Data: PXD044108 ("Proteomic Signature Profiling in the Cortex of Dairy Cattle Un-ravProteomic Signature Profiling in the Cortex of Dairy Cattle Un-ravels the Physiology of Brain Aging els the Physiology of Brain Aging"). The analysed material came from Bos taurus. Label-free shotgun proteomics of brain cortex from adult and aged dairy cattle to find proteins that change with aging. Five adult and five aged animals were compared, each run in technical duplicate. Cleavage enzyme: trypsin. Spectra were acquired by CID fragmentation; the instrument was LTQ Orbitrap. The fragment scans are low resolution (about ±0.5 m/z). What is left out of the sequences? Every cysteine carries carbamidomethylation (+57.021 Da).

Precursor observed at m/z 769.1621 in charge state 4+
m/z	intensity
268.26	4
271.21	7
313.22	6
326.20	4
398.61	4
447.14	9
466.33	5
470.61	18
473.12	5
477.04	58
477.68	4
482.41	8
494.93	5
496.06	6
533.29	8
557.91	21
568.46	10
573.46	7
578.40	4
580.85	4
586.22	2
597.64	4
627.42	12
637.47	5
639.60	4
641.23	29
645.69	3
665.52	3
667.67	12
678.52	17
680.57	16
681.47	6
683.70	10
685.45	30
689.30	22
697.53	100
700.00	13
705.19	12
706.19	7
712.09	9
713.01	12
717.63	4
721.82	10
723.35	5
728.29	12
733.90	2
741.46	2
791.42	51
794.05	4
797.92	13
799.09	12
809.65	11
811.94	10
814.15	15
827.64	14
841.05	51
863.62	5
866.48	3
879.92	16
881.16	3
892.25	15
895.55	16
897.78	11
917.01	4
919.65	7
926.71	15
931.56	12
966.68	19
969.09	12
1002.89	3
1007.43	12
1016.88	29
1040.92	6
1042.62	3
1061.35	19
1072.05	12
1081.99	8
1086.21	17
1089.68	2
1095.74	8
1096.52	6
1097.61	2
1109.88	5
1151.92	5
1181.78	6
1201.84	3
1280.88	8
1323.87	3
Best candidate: VPADLGAETGLQQLVGALCDLPRPEGLQR
Match confidence: 90%
Modifications: only the fixed ones
Precursor mass error: +5.4 ppm
Share of listed intensity explained: 29%
Bonds covered: 7 of 28
From protein: Sepiapterin reductase (SPR, Q17QK8)
Observed mass: 3072.619 Da
Peak identities: b14^2 697.53; y8^2 477.04; y15^2 841.05; y14^2 791.42; y16^2 897.78; y19^3 721.82; y9^2 533.29; y19^2 1081.99; b3 268.26